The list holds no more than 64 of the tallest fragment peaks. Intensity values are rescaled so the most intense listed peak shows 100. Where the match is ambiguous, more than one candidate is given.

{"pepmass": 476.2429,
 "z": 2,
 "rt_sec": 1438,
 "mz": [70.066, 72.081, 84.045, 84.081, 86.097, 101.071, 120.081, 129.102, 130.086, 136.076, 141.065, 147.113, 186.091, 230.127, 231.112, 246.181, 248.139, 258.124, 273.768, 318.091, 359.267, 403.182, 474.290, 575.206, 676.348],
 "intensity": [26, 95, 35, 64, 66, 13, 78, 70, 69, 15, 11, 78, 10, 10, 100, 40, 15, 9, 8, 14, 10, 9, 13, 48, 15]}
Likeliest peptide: QFSDDIVK
Certainty: 0.99
Theoretical neutral mass: 950.4709 Da
Mass error: +0.4 ppm
Matched intensity: 80%
Backbone bonds with an ion: 5 of 7
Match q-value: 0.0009
Protein: Venom protein (A0A646QDU8)
Residues: 144-151
Neutral mass: 950.471 Da
Interpreted peaks: 147.113 [y1]; 246.181 [y2]; 359.267 [y3]; 474.290 [y4]; 676.348 [y6]; 129.102 [y1-H2O]; 130.086 [y1-NH3]; 258.124 [b2-H2O]; 575.206 [b5-H2O]; 101.071 [a1]; 248.139 [a2]; 318.091 [internal SDD]; 72.081 [immonium V]; 84.045 [immonium Q-NH3]; 84.081 [immonium K-NH3]; 86.097 [immonium L/I]; 120.081 [immonium F]

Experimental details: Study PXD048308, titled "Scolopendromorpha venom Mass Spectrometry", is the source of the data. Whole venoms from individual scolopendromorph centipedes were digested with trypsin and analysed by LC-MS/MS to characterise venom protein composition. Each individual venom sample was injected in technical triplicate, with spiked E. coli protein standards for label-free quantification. Conditions of this sample: organism: Hemiscolopendra marginata; material: whole venom; extract: tryptic digest with spiked E. coli protein standards. Proteins were digested with trypsin. What were the spectra measured on? Q Exactive HF.